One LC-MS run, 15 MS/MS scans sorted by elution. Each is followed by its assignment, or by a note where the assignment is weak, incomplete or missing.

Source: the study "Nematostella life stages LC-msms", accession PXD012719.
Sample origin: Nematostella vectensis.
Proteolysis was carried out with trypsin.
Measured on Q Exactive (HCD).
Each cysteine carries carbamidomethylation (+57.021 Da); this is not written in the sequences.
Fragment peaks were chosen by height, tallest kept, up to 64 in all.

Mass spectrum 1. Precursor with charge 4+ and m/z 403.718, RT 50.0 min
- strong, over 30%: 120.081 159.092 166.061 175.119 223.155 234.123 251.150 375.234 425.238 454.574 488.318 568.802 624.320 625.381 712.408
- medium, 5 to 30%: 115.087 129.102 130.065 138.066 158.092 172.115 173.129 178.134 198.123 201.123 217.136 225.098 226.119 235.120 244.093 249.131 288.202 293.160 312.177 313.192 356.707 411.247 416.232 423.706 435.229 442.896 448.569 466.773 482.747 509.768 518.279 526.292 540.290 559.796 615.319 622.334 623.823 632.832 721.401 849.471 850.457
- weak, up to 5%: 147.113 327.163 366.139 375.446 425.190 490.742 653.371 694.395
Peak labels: {"175.119": "y1 +R", "288.202": "y2 +L", "375.234": "y3 +S", "488.318": "y4 +I", "625.381": "y5 +H", "313.192": "y5(2+)", "712.408": "y6 +S", "356.707": "y6(2+)", "849.471": "y7 +H", "425.238": "y7(2+)", "518.279": "y8(2+) +W", "568.802": "y9(2+) +T", "632.832": "y10(2+) +Q", "454.574": "y11(3+) +P", "375.446": "y12(4+) +H", "251.150": "b2 +IH", "158.092": "y1-NH3", "694.395": "y6-H2O", "416.232": "y7-H2O(2+)", "509.768": "y8-NH3(2+)", "559.796": "y9-H2O(2+)", "623.823": "y10-H2O(2+)", "624.320": "y10-NH3(2+)", "223.155": "a2", "173.129": "IS-CO internal", "198.123": "PQ-CO internal", "201.123": "IS internal", "225.098": "HS internal", "226.119": "PQ internal", "235.120": "HP internal", "159.092": "W immonium"}
Interpretation: IHPQTWHSHISLR (99%)

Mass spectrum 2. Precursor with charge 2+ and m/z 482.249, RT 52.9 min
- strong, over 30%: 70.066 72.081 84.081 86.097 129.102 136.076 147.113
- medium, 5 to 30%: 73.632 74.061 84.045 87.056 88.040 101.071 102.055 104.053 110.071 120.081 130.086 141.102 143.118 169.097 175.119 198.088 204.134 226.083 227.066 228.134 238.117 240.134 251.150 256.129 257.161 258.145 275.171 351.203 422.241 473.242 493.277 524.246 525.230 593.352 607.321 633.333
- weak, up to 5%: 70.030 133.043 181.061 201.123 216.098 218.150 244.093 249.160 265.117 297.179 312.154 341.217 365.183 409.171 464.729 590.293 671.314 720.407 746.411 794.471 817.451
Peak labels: {"147.113": "y1 +K", "275.171": "y2 +Q", "422.241": "y3 +F", "493.277": "y4 +A", "607.321": "y5 +N", "720.407": "y6 +L", "244.093": "b2 +QD", "129.102": "y1-H2O", "130.086": "y1-NH3", "257.161": "y2-H2O", "258.145": "y2-NH3", "590.293": "y5-NH3", "226.083": "b2-H2O", "227.066": "b2-NH3", "524.246": "b5-H2O", "525.230": "b5-NH3", "671.314": "b6-H2O", "101.071": "a1", "216.098": "a2", "473.242": "parent-H2O(2+)", "84.045": "Q-NH3 immonium", "84.081": "K-NH3 immonium", "86.097": "L/I immonium", "87.056": "N immonium", "88.040": "D immonium", "120.081": "F immonium"}
Interpretation: QDLNAFQK (99%)

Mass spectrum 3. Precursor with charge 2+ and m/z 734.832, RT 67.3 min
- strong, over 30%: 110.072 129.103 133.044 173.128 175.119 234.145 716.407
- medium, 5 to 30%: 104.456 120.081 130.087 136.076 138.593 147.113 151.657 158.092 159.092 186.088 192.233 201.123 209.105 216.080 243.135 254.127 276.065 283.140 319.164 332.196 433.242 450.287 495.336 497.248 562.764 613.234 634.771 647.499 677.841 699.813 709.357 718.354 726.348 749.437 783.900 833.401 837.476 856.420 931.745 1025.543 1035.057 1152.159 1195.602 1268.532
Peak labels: {"147.113": "y1 +K", "234.145": "y2 +S", "433.242": "y4 +AQ", "709.357": "y6 +FE", "856.420": "y7 +F", "497.248": "y8(2+) +H", "1268.532": "y10 +CD", "634.771": "y10(2+)", "201.123": "b2 +SI", "613.234": "b5 +CDH", "129.103": "y1-H2O", "130.087": "y1-NH3", "173.128": "a2", "110.072": "H immonium", "120.081": "F immonium", "133.044": "C(cam) immonium"}
Interpretation: SICDHFFEAQSK (99%)

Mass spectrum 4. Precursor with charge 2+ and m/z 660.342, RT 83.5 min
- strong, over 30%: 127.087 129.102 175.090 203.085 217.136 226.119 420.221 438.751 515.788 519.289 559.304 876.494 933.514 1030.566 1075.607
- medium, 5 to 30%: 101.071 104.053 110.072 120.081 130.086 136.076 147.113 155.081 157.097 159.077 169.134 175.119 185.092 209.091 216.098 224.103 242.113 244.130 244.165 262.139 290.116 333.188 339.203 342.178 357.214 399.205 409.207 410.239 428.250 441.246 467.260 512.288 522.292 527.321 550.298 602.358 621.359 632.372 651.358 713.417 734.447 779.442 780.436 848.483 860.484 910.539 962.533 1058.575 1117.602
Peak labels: {"175.119": "y1 +R", "333.188": "y3 +AS", "420.221": "y4 +S", "519.289": "y5 +V", "632.372": "y6 +L", "779.442": "y7 +F", "876.494": "y8 +P", "438.751": "y8(2+)", "933.514": "y9 +G", "467.260": "y9(2+)", "1030.566": "y10 +P", "515.788": "y10(2+)", "1117.602": "y11 +S", "559.304": "y11(2+)", "203.085": "b2 +AM", "290.116": "b3 +S", "550.298": "y11-H2O(2+)", "175.090": "a2", "127.087": "PG-CO internal", "155.081": "PG internal", "157.097": "SP-CO internal", "159.077": "SA internal", "185.092": "SP internal", "224.103": "SPG-H2O internal", "242.113": "SPG internal", "399.205": "PGPF internal", "512.288": "PGPFL internal", "104.053": "M immonium", "120.081": "F immonium"}
Interpretation: AMSPGPFLVSASR (99%)

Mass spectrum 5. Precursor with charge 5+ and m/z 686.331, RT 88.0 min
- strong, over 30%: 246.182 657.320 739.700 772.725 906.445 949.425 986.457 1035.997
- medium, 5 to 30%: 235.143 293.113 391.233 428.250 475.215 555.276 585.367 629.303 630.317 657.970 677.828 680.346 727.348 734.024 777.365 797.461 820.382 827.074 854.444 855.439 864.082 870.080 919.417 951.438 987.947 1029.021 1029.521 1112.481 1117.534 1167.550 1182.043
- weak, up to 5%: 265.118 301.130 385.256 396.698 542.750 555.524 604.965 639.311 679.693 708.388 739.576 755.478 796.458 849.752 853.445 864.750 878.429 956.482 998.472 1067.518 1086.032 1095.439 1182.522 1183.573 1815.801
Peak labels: {"246.182": "y2 +VK", "708.388": "y12(2+)", "1029.021": "y17(2+)", "739.700": "y18(3+) +C", "772.725": "y19(3+) +V", "827.074": "y20(3+) +Y", "870.080": "y21(3+) +E", "657.320": "b7", "820.382": "b8 +Y", "949.425": "b9 +E", "475.215": "b9(2+)", "1112.481": "b10 +Y", "639.311": "b7-H2O", "265.118": "YE-CO internal", "293.113": "YE internal", "428.250": "KEGL internal"}
Interpretation: DGGKEGLYEYVCPTWQERPRPQIGSYDVK (90%)

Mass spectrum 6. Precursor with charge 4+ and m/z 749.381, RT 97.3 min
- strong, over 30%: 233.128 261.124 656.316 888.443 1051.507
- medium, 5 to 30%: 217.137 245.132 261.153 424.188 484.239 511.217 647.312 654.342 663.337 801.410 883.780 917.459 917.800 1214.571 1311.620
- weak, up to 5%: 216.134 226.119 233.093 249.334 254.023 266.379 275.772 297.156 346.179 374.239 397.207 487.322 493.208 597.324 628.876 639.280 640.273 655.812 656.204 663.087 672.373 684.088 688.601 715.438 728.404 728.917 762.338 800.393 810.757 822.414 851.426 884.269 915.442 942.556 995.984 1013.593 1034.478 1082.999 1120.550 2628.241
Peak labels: {"261.153": "y2 +NK", "374.239": "y3 +L", "487.322": "y4 +L", "715.438": "y6 +EV", "942.556": "y8 +NI", "1013.593": "y9 +A", "728.404": "y13(2+)", "1120.550": "y20(2+)", "851.426": "y23(3+) +AQI", "883.780": "y24(3+) +P", "663.087": "y24(4+)", "917.459": "y25(3+) +T", "245.132": "b2 +LM", "346.179": "b3 +T", "217.137": "a2", "663.337": "y24(4+) iso1", "917.800": "y25(3+) iso1"}
Interpretation: LMTPAQIHICDGSDAENKANIEVLLNK (90%)
Probable co-eluting peptide: SVPYYSFGLSYSK [z=2] - y3 397.207, y4 484.239, y5 597.324, y6 654.342, y7 801.410, y8 888.443, y9 1051.507, y10 1214.571, y11 1311.620

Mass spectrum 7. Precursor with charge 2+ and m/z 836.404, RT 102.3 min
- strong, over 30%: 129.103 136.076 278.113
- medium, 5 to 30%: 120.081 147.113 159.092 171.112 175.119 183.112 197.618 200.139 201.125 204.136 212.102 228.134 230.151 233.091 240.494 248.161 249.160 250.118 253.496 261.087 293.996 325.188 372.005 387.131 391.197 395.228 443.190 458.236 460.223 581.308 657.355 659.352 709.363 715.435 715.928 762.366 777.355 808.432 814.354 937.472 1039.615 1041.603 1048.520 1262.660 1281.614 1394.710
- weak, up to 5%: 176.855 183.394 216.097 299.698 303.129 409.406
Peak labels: {"147.113": "y1 +K", "248.161": "y2 +T", "395.228": "y3 +F", "581.308": "y4 +W", "709.363": "y5 +Q", "808.432": "y6 +V", "937.472": "y7 +E", "1281.614": "y10 +SEQ", "1394.710": "y11 +L", "278.113": "b2 +YN", "391.197": "b3 +L", "129.103": "y1-H2O", "230.151": "y2-H2O", "1048.520": "y8-NH3", "261.087": "b2-NH3", "460.223": "b4-H2O", "250.118": "a2", "200.139": "NL-CO internal", "228.134": "NL internal", "120.081": "F immonium", "136.076": "Y immonium", "159.092": "W immonium"}
Interpretation: YNLSEQEVQWFTK (99%)

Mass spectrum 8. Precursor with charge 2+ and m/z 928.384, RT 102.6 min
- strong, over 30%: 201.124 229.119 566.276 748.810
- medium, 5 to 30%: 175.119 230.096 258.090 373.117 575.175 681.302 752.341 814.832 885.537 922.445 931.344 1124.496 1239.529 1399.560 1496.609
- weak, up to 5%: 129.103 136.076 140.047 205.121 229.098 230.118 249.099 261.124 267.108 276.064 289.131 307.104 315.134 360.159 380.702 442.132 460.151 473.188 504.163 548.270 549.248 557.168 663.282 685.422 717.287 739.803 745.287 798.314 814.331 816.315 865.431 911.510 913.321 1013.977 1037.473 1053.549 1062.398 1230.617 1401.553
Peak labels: {"175.119": "y1 +R", "566.276": "y4 +PYM", "681.302": "y5 +D", "752.341": "y6 +A", "865.431": "y7 +L", "922.445": "y8 +G", "1037.473": "y9 +D", "1124.496": "y10 +S", "1239.529": "y11 +D", "1399.560": "y12 +C", "1496.609": "y13 +P", "748.810": "y13(2+)", "814.331": "y14(2+) +M", "229.119": "b2 +DL", "360.159": "b3 +M", "289.131": "y2-NH3", "549.248": "y4-NH3", "739.803": "y13-H2O(2+)", "201.124": "a2", "230.096": "PC-CO internal", "258.090": "PC internal", "261.124": "PY internal", "276.064": "CD internal", "373.117": "PCD internal", "460.151": "PCDS internal", "575.175": "PCDSD internal", "136.076": "Y immonium"}
Interpretation: DLMPCDSDGLADPYMR (99%)

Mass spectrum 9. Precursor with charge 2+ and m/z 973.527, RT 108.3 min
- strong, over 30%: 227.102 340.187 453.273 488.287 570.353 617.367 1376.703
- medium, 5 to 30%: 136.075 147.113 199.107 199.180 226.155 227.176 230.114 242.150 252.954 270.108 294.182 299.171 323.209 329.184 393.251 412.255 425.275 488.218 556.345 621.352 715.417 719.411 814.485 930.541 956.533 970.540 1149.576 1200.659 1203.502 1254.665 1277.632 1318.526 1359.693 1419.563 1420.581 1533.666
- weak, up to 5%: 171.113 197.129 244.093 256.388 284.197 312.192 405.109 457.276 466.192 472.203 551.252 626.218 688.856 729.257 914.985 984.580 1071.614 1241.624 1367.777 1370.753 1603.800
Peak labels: {"570.353": "y5", "457.276": "b4", "556.345": "b5 +V", "719.411": "b6 +Y", "1149.576": "b10", "1277.632": "b11 +Q", "1376.703": "b12 +V", "688.856": "b12(2+)", "914.985": "b16(2+)", "312.192": "b3-NH3", "136.075": "Y immonium"}
Interpretation: VKTQVYSVEDQVPELIV (90%)

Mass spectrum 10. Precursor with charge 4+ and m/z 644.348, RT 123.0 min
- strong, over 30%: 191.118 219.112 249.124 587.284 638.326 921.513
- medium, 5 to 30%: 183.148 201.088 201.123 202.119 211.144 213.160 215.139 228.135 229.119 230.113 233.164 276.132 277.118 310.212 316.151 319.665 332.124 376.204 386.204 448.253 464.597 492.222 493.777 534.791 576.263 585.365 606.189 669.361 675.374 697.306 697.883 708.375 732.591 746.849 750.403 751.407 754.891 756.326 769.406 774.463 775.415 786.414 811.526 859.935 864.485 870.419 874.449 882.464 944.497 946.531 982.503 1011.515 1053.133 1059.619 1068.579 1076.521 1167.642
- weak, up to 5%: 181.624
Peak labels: {"638.326": "y5", "319.665": "y5(2+)", "751.407": "y6 +L", "376.204": "y6(2+)", "864.485": "y7 +L", "921.513": "y8 +G", "1068.579": "y9 +F", "534.791": "y9(2+)", "1167.642": "y10 +V", "219.112": "b2 +AF", "386.204": "y3-H2O", "191.118": "a2", "183.148": "PL-CO internal", "201.123": "ID-CO internal", "211.144": "PL internal", "213.160": "LV internal", "229.119": "ID internal", "310.212": "PLV internal", "316.151": "IDS internal"}
Interpretation: AFIDSFDSSKPLVVFGLLPHEQK (90%)

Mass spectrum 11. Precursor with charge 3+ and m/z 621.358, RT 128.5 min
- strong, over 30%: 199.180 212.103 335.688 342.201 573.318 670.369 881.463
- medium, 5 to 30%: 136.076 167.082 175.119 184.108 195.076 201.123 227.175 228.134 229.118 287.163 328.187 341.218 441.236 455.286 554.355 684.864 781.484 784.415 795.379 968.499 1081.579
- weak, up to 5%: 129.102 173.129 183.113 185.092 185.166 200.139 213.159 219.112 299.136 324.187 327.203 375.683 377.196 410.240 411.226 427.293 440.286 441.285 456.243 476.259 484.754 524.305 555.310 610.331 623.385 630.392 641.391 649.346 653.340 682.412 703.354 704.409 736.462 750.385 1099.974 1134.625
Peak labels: {"175.119": "y1 +R", "377.196": "y3 +MA", "476.259": "y4 +V", "573.318": "y5 +P", "287.163": "y5(2+)", "670.369": "y6 +P", "335.688": "y6(2+)", "784.415": "y7 +N", "881.463": "y8 +P", "441.236": "y8(2+)", "968.499": "y9 +S", "484.754": "y9(2+)", "1081.579": "y10 +L", "227.175": "b2 +LL", "342.201": "b3 +D", "455.286": "b4 +L", "554.355": "b5 +V", "682.412": "b6 +Q", "781.484": "b7 +V", "653.340": "y6-NH3", "324.187": "b3-H2O", "199.180": "a2", "427.293": "a4", "167.082": "SP-H2O internal", "173.129": "LS-CO internal", "183.113": "LS-H2O internal", "184.108": "PN-CO internal", "185.092": "SP internal", "185.166": "LV-CO internal", "200.139": "VQ-CO internal", "201.123": "LS internal", "212.103": "PN internal", "213.159": "LV internal", "228.134": "VQ internal", "229.118": "LD internal", "299.136": "SPN internal", "327.203": "VQV internal", "328.187": "DLV internal", "341.218": "LVQ internal", "440.286": "LVQV internal", "456.243": "DLVQ internal"}
Interpretation: LLDLVQVLSPNPPVMAR (99%)

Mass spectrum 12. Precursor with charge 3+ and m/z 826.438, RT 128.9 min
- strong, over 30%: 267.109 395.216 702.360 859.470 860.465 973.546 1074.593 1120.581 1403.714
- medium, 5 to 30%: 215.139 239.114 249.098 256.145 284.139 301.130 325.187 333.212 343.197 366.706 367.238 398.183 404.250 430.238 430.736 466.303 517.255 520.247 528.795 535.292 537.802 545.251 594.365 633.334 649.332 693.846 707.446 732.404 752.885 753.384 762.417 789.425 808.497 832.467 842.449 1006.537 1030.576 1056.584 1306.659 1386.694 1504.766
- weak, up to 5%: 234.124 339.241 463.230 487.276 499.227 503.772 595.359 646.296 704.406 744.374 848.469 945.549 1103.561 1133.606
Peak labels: {"333.212": "y3 +SVK", "404.250": "y4 +A", "535.292": "y5 +M", "649.332": "y6 +N", "762.417": "y7 +L", "859.470": "y8 +P", "430.238": "y8(2+)", "1006.537": "y9 +F", "503.772": "y9(2+)", "1120.581": "y10 +N", "1306.659": "y11 +W", "1403.714": "y12 +P", "702.360": "y12(2+)", "1504.766": "y13 +T", "752.885": "y13(2+)", "267.109": "b2 +HE", "463.230": "b4 +PV", "520.247": "b5 +G", "633.334": "b6 +L", "732.404": "b7 +V", "366.706": "b7(2+)", "789.425": "b8 +G", "395.216": "b8(2+)", "860.465": "b9 +A", "430.736": "b9(2+)", "973.546": "b10 +I", "487.276": "b10(2+)", "1074.593": "b11 +T", "537.802": "b11(2+)", "1103.561": "y10-NH3", "1386.694": "y12-NH3", "693.846": "y12-NH3(2+)", "744.374": "y13-NH3(2+)", "249.098": "b2-H2O", "842.449": "b9-H2O", "1056.584": "b11-H2O", "528.795": "b11-H2O(2+)", "239.114": "a2", "704.406": "a7", "832.467": "a9", "945.549": "a10", "215.139": "IT internal", "256.145": "PW-CO internal", "284.139": "PW internal", "301.130": "WN internal", "325.187": "PLN internal", "343.197": "GAIT internal", "398.183": "PWN internal", "466.303": "PVGLV internal", "499.227": "TPWN internal", "545.251": "PWNF internal", "753.384": "y13(2+) iso1"}
Interpretation: HEPVGLVGAITPWNFPLNMASVK (99%)

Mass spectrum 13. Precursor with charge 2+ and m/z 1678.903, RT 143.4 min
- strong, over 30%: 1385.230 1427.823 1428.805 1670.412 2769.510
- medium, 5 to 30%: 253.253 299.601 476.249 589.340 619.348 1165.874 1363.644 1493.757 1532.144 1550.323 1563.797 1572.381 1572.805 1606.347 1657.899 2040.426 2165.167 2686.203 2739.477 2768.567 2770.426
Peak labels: {"619.348": "y5", "1363.644": "y11", "1563.797": "y13 +TV", "476.249": "b4", "589.340": "b5 +I", "1670.412": "parent-NH3(2+)"}
Interpretation: TLFNIPFTPKVTLAHLTVVQELCDMDLLK (60%)

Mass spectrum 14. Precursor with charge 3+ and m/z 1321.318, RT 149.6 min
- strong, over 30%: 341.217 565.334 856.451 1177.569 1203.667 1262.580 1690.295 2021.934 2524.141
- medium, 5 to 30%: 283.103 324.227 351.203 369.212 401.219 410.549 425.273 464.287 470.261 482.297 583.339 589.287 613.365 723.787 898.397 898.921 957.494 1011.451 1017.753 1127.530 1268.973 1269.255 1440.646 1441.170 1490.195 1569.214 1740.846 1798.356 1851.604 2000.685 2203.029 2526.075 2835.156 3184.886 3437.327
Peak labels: {"1177.569": "y10", "589.287": "y10(2+)", "898.397": "y15(2+)", "2021.934": "y17 +PE", "1011.451": "y17(2+)", "2524.141": "y21", "1262.580": "y21(2+)", "1440.646": "y24(2+) +LQD", "1490.195": "y25(2+) +V", "1690.295": "y29(2+)", "1740.846": "y30(2+) +T", "369.212": "b4", "482.297": "b5 +I", "583.339": "b6 +T", "351.203": "b4-H2O", "464.287": "b5-H2O", "565.334": "b6-H2O", "1798.356": "b32-H2O(2+)", "341.217": "a4", "324.227": "PII internal", "401.219": "PFGV internal", "425.273": "TPII internal", "613.365": "PFGVVL internal"}
Interpretation: GTPIITPFGVVLQDPELYPEPQMFDPDRFSPEAMK (90%)

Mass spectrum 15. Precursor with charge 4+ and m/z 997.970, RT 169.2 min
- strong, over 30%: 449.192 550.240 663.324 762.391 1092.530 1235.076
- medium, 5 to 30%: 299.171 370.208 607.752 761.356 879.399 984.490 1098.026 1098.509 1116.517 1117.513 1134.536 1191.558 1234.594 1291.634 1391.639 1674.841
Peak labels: {"449.192": "y4", "550.240": "y5 +T", "663.324": "y6 +L", "762.391": "y7 +V", "1092.530": "y10 +GCI", "1098.026": "y20(2+)", "299.171": "b3 +ALN", "370.208": "b4 +A", "1116.517": "b10", "1098.509": "b10-H2O", "1117.513": "b10 iso1"}
Interpretation: ALNALCNDLMYELSDALDAFEADKNVGCIVLTGCGR (90%)